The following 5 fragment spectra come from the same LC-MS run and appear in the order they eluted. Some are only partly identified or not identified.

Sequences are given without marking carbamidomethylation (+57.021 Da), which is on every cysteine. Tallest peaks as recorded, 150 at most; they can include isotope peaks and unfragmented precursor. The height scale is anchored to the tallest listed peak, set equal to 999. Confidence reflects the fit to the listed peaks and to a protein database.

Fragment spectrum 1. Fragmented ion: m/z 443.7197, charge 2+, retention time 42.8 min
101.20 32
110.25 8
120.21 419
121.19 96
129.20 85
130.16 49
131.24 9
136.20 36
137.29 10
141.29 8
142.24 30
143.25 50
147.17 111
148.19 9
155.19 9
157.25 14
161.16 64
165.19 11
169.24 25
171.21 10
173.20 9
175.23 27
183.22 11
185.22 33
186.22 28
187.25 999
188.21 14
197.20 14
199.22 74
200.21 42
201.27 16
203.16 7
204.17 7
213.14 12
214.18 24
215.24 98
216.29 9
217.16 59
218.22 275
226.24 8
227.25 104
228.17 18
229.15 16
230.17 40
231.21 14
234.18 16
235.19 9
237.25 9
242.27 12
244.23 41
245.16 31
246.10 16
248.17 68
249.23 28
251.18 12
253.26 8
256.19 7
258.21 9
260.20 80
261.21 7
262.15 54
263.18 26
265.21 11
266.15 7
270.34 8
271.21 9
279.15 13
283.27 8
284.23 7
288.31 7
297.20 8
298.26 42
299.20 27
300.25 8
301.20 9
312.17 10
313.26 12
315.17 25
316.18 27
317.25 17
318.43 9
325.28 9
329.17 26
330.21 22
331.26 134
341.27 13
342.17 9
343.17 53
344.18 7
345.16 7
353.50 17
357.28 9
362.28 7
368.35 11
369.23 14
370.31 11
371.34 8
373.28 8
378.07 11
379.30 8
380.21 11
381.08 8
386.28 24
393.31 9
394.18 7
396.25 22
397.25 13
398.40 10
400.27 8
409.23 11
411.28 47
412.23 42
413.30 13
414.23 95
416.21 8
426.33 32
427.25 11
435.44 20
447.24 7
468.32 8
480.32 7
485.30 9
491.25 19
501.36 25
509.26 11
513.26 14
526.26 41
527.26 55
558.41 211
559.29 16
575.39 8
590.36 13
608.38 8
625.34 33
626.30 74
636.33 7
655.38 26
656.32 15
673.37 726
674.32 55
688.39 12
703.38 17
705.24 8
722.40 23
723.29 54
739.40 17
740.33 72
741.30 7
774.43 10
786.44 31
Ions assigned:
* 147.17 = y1
* 248.17 = y2
* 411.28 = y3
* 526.26 = y4
* 625.34 = y5
* 262.15 = b2
* 740.33 = b6
* 129.20 = y1-H2O
* 230.17 = y2-H2O
* 244.23 = b2-H2O
* 343.17 = b3-H2O
* 723.29 = b6-NH3
* 136.20 = immonium Y
* 741.30 = b6+i
Possible sequences:
* FNVDYTK | 85%
Molecular formula: C41H59N9O13
Bond coverage: 5 of 6

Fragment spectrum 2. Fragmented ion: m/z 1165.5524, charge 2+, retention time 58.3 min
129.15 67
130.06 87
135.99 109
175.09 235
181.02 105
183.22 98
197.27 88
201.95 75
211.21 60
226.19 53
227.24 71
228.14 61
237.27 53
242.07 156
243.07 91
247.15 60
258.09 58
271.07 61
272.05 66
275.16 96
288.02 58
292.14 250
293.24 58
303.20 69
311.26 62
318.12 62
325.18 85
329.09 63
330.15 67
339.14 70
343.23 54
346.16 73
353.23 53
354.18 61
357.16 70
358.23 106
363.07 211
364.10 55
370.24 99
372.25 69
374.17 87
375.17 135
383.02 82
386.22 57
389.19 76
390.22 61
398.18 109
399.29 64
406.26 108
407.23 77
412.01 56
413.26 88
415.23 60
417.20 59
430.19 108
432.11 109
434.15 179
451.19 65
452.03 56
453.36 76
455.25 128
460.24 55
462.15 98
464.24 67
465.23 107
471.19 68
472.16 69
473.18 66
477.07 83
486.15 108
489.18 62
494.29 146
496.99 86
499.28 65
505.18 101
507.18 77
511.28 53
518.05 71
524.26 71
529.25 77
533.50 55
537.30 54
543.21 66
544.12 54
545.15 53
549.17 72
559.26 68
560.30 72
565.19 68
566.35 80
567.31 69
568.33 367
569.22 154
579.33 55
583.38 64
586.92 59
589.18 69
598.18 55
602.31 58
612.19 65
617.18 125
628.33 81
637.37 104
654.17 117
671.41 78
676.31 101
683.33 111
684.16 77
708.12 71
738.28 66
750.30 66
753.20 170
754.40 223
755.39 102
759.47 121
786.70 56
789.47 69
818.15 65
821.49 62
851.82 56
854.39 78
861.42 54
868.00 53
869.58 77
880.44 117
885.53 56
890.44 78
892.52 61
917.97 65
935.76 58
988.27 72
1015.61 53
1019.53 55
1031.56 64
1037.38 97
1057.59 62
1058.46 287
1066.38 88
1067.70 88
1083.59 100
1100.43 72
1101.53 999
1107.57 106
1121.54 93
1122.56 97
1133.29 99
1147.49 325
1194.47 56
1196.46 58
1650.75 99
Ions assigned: nothing assigned
Possible sequences: unassigned

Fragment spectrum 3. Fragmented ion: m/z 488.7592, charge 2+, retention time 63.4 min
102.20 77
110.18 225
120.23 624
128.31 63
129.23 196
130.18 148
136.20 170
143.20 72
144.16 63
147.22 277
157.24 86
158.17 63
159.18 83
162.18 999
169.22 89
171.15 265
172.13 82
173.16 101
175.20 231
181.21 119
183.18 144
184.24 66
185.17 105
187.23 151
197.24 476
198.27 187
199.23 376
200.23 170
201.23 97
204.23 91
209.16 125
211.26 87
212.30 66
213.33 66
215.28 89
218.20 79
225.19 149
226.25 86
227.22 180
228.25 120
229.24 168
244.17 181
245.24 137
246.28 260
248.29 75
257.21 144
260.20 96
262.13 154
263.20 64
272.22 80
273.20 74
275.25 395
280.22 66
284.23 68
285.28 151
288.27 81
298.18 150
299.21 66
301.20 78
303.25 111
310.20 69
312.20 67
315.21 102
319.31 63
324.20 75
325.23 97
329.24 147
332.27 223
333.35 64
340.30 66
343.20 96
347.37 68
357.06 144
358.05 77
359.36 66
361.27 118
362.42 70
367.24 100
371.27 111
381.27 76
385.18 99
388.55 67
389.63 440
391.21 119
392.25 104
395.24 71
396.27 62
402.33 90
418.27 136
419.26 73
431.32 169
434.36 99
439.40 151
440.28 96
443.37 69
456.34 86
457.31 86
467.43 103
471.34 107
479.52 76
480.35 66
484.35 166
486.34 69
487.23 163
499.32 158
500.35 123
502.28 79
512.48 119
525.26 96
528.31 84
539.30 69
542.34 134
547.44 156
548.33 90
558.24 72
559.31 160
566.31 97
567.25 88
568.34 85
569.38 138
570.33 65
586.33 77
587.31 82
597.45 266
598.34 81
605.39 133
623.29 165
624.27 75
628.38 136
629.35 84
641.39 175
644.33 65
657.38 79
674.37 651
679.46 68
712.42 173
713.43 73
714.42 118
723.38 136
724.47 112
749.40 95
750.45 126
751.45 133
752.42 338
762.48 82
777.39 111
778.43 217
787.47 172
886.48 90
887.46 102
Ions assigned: nothing assigned
Possible sequences: unidentified

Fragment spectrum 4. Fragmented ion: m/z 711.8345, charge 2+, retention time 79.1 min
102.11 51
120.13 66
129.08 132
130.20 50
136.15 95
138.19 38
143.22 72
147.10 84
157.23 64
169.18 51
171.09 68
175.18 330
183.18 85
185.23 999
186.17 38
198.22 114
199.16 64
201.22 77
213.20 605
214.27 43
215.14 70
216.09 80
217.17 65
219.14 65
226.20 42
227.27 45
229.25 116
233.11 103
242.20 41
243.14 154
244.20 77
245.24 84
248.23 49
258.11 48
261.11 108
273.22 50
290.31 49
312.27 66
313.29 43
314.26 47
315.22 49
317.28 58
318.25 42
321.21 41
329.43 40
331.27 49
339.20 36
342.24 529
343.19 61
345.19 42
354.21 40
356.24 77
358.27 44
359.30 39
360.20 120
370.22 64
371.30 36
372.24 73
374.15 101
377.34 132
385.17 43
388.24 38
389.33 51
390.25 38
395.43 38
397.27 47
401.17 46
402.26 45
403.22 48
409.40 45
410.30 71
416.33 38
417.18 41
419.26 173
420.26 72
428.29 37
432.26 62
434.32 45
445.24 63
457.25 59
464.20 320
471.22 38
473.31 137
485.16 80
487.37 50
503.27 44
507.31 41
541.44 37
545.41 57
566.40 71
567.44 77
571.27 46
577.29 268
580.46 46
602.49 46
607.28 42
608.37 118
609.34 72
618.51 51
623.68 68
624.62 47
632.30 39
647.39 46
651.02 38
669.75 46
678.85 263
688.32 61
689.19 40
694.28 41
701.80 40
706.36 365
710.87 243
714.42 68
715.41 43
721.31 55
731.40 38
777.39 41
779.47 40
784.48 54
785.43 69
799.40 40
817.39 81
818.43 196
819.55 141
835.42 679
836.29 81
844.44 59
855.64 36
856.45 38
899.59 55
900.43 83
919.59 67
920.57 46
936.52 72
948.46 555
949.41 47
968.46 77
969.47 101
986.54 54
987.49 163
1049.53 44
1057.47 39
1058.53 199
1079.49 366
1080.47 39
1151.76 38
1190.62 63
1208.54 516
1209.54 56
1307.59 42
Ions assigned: nothing assigned
Possible sequences: no confident match

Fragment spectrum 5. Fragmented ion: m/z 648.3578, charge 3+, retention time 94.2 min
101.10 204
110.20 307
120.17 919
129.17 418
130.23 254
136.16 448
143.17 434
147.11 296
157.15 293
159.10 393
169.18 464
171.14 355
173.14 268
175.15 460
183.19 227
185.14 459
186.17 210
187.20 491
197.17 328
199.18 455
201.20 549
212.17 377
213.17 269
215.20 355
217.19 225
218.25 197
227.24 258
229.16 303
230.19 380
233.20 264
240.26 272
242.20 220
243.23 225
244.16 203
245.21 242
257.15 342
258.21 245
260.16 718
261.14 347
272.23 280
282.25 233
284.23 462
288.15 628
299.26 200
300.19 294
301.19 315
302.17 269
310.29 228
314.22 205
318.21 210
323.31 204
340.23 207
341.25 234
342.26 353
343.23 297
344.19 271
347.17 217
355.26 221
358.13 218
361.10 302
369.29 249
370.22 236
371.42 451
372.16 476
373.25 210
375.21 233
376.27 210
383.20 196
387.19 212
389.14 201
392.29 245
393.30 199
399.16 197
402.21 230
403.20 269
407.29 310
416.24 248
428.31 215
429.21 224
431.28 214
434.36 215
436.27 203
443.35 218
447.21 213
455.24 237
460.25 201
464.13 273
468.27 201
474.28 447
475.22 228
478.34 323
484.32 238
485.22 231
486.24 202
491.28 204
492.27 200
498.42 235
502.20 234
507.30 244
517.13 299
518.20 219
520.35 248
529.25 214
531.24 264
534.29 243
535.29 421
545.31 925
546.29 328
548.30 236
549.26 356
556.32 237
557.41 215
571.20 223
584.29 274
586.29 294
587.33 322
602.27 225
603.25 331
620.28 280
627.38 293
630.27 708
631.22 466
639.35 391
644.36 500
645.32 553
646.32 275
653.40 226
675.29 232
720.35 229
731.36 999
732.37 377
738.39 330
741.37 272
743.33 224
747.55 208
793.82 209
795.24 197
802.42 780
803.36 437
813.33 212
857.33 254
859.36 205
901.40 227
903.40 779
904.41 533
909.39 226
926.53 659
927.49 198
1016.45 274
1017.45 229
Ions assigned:
* 175.15 = y1
* 361.10 = y2
* 474.28 = y3
* 545.31 = y4
* 644.36 = y5
* 731.36 = y6
* 802.42 = y7
* 903.40 = y8
* 288.15 = b2
* 416.24 = b3
* 645.32 = b5
* 813.33 = b7
* 926.53 = b8
* 520.35 = b9^2
* 399.16 = b3-NH3
* 260.16 = a2
* 627.38 = y5-NH3 or b5-H2O
* 159.10 = immonium W
* 546.29 = y4+i
* 646.32 = b5+i
* 732.37 = y6+i
* 803.36 = y7+i
* 904.41 = y8+i
* 927.49 = b8+i
Possible sequences:
* TWQTQPALLTASVALWR as its M+1 isotope | 90%
Molecular formula: C90H140N24O24
Bond coverage: 13 of 16

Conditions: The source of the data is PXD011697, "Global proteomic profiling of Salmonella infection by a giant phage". Source organism: Salmonella phage SPN3US. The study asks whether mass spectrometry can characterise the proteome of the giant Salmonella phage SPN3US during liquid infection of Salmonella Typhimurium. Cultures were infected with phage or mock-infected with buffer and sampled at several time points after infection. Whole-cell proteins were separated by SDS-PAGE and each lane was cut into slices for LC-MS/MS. Cleaved with trypsin. Instrument used: Orbitrap Fusion Lumos. MS2 resolution: low (0.5 m/z tolerance).